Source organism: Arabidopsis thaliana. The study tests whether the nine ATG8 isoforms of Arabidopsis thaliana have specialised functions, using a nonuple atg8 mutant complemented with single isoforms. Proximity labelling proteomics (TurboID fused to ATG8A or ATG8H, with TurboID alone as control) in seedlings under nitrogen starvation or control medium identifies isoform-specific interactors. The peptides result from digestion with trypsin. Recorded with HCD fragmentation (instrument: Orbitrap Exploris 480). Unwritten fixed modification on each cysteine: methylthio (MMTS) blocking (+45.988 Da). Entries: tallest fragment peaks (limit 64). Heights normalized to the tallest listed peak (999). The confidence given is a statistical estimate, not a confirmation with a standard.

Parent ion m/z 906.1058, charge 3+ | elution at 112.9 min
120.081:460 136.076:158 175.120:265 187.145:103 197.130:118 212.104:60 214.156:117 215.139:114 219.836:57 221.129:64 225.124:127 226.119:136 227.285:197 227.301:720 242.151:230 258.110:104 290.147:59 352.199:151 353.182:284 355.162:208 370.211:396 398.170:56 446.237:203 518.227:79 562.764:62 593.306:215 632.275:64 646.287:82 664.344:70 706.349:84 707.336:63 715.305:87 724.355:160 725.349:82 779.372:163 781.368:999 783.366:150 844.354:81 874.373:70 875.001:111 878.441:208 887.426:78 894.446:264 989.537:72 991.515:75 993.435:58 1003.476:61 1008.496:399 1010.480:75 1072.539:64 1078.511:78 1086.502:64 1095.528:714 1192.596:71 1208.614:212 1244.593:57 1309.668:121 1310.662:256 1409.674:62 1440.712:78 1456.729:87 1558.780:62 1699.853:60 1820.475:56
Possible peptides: {"QLQPQEYNTGTFTLSNLGMFGVDR": "99%"}
Modifications: none | Monoisotopic mass: 2715.2963 Da | Error: -0.3 ppm | Matched intensity: 64% | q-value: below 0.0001 | Observed mass: 2715.296 Da | Order not fixed by the main ion series: Q1-L2, P4-Y7, N8-T11, G18-M19, G21-V22
Fragment assignments:
  120.081 imm. F
  136.076 imm. Y
  175.120 y1
  187.145 internal-TL-CO
  197.130 internal-TL-H2O
  214.156 a2
  215.139 internal-TL
  225.124 b2-NH3
  226.119 internal-QP
  242.151 b2
  258.110 internal-QE
  290.147 y2
  352.199 b3-H2O
  353.182 b3-NH3
  355.162 internal-PQE
  370.211 b3
  446.237 y4
  518.227 internal-PQEY
  593.306 y5
  706.349 b6-H2O
  707.336 b6-NH3
  781.368 y7
  887.426 b7
  894.446 y8
  1008.496 y9
  1078.511 y10-NH3
  1095.528 y10
  1208.614 y11
  1309.668 y12
  1456.729 y13